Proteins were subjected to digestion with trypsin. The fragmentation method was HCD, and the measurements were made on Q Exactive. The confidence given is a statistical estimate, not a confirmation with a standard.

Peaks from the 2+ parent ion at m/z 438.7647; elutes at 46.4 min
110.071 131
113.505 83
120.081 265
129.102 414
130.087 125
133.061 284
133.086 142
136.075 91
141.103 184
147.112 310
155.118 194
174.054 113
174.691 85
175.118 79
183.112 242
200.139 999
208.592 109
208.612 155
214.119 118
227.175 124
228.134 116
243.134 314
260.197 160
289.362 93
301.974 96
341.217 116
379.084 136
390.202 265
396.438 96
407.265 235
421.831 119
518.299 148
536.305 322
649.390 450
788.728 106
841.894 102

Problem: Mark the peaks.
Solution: 147.112 -> y1, 260.197 -> y2, 407.265 -> y3, 536.305 -> y4, 649.390 -> y5, 228.134 -> b2, 341.217 -> b3, 129.102 -> y1-H2O, 130.087 -> y1-NH3, 518.299 -> y4-H2O, 200.139 -> a2, 227.175 -> int. II, 243.134 -> int. IE, 390.202 -> int. IEF, 120.081 -> F immonium

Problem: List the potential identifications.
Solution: NIIEFLK
P(correct): 95%

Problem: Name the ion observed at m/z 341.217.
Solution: At m/z 341.217 the ion is b3, which denotes the first 3 residues (NII), charge 1+.